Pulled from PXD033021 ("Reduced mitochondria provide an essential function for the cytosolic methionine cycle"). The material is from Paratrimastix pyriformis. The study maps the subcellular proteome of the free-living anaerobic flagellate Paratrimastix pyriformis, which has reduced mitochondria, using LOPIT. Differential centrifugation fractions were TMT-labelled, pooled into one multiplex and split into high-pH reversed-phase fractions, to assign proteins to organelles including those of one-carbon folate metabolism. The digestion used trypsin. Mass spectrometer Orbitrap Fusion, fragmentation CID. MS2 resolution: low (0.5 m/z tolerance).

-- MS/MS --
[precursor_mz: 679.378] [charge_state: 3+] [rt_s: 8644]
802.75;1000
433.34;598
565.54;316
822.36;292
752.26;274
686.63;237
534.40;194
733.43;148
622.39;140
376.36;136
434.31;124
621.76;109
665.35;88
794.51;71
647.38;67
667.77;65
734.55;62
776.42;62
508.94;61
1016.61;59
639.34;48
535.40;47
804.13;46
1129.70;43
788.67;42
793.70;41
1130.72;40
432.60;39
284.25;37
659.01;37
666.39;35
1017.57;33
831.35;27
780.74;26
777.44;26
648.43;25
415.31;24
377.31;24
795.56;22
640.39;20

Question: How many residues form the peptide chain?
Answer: 15 residues long.

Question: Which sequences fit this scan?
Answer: (tmt)-LSATMPADILEMTGK(tmt)
Reliability: very strong

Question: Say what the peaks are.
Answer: {"b13^2": 802.75, "y2": 433.34, "b9^2": 565.54, "b14-H2O^2 or b14-NH3^2": 822.36, "b12^2": 752.26, "b11^2": 686.63, "y3": 534.40, "b5": 733.43, "y1": 376.36, "y2+i": 434.31, "b10^2": 621.76, "y4": 665.35, "y5": 794.51, "y4-H2O": 647.38, "b5+i": 734.55, "y5-H2O": 776.42, "b8^2": 508.94, "b8": 1016.61, "y3+i": 535.40, "y13^2": 804.13, "b9": 1129.70, "y4+i": 666.39, "b8+i": 1017.57, "y2-H2O": 415.31, "y1+i": 377.31, "y5+i": 795.56}

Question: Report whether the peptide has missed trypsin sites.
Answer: There are none.

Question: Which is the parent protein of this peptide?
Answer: RNA helicase (PAPYR_2619, A0ABQ8UPS0), residues 214 to 228.